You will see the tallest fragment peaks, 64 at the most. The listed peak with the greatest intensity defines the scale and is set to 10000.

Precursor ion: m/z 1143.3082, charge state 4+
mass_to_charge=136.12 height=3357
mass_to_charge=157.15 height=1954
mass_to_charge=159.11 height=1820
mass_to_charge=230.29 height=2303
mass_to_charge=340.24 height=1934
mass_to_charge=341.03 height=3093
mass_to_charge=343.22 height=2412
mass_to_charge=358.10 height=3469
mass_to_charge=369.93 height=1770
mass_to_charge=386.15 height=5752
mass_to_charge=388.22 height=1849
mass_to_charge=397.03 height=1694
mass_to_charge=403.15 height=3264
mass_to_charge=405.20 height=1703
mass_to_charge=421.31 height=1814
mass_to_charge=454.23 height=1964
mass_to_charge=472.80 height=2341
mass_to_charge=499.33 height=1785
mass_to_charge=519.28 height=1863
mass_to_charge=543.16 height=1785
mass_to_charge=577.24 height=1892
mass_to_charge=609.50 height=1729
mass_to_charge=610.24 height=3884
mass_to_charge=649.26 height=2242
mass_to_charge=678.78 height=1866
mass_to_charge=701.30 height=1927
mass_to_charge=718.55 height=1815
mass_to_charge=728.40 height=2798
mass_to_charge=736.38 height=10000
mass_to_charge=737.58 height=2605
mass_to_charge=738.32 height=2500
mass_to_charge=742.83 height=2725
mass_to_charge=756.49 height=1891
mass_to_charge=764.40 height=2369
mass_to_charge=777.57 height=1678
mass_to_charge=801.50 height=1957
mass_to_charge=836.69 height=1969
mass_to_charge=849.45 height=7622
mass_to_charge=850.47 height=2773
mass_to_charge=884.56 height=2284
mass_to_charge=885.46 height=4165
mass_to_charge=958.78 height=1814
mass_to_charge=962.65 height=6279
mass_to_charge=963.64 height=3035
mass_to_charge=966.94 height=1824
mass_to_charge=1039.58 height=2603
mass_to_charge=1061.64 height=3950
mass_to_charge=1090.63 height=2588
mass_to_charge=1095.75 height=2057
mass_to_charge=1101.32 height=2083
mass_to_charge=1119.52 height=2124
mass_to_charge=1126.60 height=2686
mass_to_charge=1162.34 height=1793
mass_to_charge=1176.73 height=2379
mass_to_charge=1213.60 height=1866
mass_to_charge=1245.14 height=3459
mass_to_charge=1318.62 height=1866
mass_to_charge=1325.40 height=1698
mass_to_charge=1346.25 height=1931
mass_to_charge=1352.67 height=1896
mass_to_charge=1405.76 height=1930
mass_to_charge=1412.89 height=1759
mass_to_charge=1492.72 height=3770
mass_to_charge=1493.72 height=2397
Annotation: 403.15 (y3 +NNR); 649.26 (y5 +MD); 736.38 (y6 +S); 849.45 (y7 +L); 962.65 (y8 +I); 1061.64 (y9 +V); 1405.76 (y12 +ETN); 1492.72 (y13 +S); 157.15 (b1 +(carb)-L); 386.15 (b3 +DN); 499.33 (b4 +L); 884.56 (b7 +QQE); 358.10 (a3); 136.12 (imm(Y)); 737.58 (y6 M+1); 850.47 (y7 M+1); 963.64 (y8 M+1); 1493.72 (y13 M+1)
Likeliest peptide: (carb)-LDNLQQEIDFLTALYQAELSQMQTQISETNVILSMDNNR
Reliability: very low
Could also be: none close

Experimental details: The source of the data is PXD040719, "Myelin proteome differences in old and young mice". Sample source (organism): Mus musculus. Conditions of this sample: strain: C57BL/6J; material: sciatic nerve myelin fraction (pooled nerves); extract: myelin isolated by sucrose gradient ultracentrifugation. Proteolytic enzyme: trypsin. Acquired on Orbitrap Fusion Lumos with HCD. Fragments were measured at unit resolution, so match them within 0.5 m/z.